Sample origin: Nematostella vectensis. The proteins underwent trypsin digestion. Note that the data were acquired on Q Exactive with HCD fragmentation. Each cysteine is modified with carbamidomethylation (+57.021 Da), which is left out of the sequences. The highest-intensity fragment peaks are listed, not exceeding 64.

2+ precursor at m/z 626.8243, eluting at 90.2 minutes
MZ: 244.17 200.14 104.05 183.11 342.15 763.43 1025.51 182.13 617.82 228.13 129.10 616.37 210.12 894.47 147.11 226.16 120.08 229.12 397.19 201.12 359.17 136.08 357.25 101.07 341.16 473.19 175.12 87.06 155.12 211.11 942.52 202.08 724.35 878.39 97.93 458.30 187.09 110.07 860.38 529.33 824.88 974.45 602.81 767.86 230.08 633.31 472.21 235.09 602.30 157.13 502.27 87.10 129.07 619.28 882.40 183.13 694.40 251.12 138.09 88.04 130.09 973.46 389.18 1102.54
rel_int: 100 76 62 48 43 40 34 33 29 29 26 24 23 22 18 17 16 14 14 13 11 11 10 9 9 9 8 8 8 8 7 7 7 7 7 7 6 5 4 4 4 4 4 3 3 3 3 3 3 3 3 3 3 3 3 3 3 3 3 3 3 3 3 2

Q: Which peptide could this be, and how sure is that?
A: QVMMFSATLPK [almost certain]

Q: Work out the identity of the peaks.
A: y1 (147.11), y2 (244.17), y3 (357.25), y4 (458.30), y5 (529.33), y6 (616.37), y7 (763.43), y8 (894.47), y9 (1025.51), b2 (228.13), b3 (359.17), y1-H2O (129.10), y1-NH3 (130.09), y2-H2O (226.16), b2-H2O (210.12), b2-NH3 (211.11), b3-H2O (341.16), b3-NH3 (342.15), b4-H2O (472.21), b4-NH3 (473.19), b5-H2O (619.28), b8-H2O (878.39), a1 (101.07), a2 (200.14), parent-H2O 2+ (617.82), imm. M (104.05), imm. F (120.08)

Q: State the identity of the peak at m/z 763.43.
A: m/z 763.43, ion y7, the last 7 residues (FSATLPK), charge 1+.